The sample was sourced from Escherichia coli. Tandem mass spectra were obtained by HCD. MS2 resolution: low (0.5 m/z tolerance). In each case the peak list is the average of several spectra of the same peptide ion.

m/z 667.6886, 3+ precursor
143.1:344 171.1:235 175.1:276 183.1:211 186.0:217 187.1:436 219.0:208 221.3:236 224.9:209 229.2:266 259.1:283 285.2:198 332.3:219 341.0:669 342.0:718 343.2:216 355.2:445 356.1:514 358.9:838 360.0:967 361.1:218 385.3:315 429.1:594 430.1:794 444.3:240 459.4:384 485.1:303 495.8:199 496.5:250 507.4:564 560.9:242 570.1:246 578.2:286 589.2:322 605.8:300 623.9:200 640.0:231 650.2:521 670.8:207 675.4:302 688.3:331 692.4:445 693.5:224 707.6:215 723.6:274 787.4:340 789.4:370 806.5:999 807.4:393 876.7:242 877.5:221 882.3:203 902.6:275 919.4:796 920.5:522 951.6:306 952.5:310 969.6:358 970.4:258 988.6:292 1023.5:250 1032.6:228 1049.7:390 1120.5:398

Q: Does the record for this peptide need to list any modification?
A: Nope.

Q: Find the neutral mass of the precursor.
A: Result 2000.044 Da; calc: (m/z − 1.00728) × 3.

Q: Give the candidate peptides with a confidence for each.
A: LGIDVQAANSLLNNAFGQR (0.99)

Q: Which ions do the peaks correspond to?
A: 143.1 a2 | 171.1 b2 | 175.1 y1 | 285.2 y2-H2O | 485.1 b10 2+ | 507.4 y4 | 578.2 y5 | 688.3 y13 2+ | 692.4 y6 | 693.5 y6 isotope | 806.5 y7 | 807.4 y7 isotope | 902.6 y8-NH3 | 919.4 y8 | 920.5 y8 isotope | 969.6 b10 | 1032.6 y9

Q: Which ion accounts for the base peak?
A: m/z 806.5 is labelled y7, which refers to the last 7 residues (NNAFGQR), charge 1+.

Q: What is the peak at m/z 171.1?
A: The peak at m/z 171.1 belongs to b2, i.e. the first 2 residues (LG), charge 1+.

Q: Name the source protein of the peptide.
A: Multidrug resistance protein MdtC (mdtC, P76399), residues 716 to 734.